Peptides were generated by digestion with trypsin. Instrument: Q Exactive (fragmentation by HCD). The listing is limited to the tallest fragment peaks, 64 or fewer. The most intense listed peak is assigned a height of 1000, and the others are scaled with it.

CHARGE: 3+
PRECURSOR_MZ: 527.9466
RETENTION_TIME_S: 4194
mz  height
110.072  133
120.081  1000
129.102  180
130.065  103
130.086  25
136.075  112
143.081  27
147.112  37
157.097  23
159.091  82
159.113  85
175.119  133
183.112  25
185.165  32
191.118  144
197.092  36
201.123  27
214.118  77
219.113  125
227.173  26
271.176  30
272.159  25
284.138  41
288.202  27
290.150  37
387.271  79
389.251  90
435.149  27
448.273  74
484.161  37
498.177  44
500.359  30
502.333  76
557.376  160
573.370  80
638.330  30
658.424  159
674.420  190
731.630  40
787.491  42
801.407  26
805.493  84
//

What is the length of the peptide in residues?
Residues: 13.

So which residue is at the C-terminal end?
That is lysine (K).

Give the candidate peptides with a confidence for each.
VNFGDDFLTALK[GG]K
Conf.: 99%

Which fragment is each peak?
y1 (147.11), y2 (389.25), y3 (502.33), y4 (573.37), y5 (674.42), b2 (214.12), y1-H2O (129.10), y1-NH3 (130.09), b2-NH3 (197.09), FGDD internal (435.15), immonium F (120.08)

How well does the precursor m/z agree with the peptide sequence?
The deviation from the calculated m/z of 527.9472 is -1.2 ppm.

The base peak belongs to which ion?
Ion immonium F is the peak at m/z 120.081: the immonium ion of phenylalanine.

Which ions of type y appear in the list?
y1, y2, y3, y4 and y5.

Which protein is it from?
Tubulin-specific chaperone E (Tbce, Q8CIV8), residues 75 to 87.